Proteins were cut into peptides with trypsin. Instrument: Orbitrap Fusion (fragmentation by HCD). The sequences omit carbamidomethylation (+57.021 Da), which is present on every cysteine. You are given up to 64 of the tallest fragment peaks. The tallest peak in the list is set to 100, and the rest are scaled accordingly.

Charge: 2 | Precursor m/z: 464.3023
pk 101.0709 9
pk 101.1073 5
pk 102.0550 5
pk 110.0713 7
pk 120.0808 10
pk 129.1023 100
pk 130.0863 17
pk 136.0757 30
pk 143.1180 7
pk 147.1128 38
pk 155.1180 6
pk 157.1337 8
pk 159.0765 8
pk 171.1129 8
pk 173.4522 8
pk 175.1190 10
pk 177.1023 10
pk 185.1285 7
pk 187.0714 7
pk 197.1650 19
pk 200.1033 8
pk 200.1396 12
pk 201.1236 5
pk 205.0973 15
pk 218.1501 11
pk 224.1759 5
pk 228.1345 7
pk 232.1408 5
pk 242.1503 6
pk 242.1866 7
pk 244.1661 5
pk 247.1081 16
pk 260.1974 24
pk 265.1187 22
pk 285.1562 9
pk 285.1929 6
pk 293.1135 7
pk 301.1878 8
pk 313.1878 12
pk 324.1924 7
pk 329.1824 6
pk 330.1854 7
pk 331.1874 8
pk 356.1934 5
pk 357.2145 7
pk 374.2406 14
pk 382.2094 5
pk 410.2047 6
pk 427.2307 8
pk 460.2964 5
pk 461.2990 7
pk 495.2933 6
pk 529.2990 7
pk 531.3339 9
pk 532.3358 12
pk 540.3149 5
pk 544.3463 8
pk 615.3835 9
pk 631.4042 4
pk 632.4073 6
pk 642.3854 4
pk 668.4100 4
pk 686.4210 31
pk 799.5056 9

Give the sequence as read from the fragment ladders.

The neutral mass calculated from the precursor m/z 464.3023 and charge 2+ is 926.590 Da.

y series read C-terminus first; origin at water plus a proton (19.018):
y1 147.1128: +128.0950 = K
y2 260.1974: +113.0846 = L/I
y3 374.2406: +114.0432 = N
y5 544.3463: +170.1057 = a gap that may be A + V, or G + L/I (this step gives no order)
y6 615.3835: +71.0372 = A
y7 686.4210: +71.0375 = A
y8 799.5056: +113.0846 = L/I
Step from the last y ion to MH+: 128.09 = K

b series read N-terminus first; origin at a proton (1.007):
b2 242.1866: +241.1793 = a gap that may be K + L/I (this step gives no order)
b? 668.4100: +426.2234 = a gap, not read here
Interval from the last b ion to the full peptide (MH+ less H2O): 241.18 = a gap that may be K + L/I (this step gives no order)

These singly charged ions give only part of the sequence: KLAA<170.1057>NLK. L = Leu or Ile.

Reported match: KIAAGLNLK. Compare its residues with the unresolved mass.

170.1057 Da is GL, whose residues add up to 170.106.
Peptide mass: 926.591 Da (calculated).

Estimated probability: 99%
Ion assignments:
a1 101.1073
y1-H2O 129.1023
y1-NH3 130.0863
y1 147.1128
int. AAG 200.1033
b2-H2O 224.1759
int. AGL 242.1503
b2 242.1866
y4²⁺ 244.1661
y2 260.1974
int. GLN 285.1562
int. IAAG 313.1878
int. AGLN 356.1934
y3-NH3 357.2145
y3 374.2406
y5 544.3463
y6 615.3835
b7 668.4100
y7 686.4210
y8 799.5056